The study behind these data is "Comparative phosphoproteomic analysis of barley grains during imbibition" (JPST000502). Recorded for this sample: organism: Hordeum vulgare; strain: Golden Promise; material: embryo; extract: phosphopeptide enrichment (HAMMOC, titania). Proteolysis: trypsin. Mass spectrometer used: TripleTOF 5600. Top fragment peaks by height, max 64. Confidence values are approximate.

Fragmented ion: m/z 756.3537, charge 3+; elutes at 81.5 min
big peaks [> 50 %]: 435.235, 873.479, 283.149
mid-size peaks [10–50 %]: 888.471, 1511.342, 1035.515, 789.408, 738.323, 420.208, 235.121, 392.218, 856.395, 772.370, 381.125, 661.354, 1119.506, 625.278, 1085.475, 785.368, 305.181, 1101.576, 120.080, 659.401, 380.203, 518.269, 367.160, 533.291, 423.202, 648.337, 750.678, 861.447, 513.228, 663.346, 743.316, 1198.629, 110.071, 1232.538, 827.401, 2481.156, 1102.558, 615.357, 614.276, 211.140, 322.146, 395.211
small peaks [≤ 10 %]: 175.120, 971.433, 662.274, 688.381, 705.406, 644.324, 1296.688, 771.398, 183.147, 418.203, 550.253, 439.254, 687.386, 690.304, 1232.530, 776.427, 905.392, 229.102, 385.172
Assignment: DPTAQTELDNFM(+15.99)VQQLDGTK (98%)
Chemical formula: C95H151N25O37S | Calculated mass: 2266.0423 Da | Mass error: -1.4 ppm | Bond coverage: 14 of 19 | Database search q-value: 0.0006 | Precursor neutral mass: 2266.039 Da | Residues whose order the peaks leave open: D1-A4, G18-K20
Fragment assignments: {"120.08": "imm F", "305.18": "y3", "367.16": "b4-H2O", "385.17": "b4", "395.21": "y7 2+", "420.21": "y4", "513.23": "b5", "518.27": "y9 2+", "533.29": "y5", "614.28": "b6", "644.32": "y6-NH3", "661.35": "y6", "743.32": "b7", "750.68": "precursor-NH3 3+", "771.40": "y7-H2O", "772.37": "y7-NH3", "789.41": "y7", "827.40": "y14 2+", "856.40": "b8", "888.47": "y8", "971.43": "b9", "1035.52": "y9", "1085.48": "b10", "1232.54": "b11"}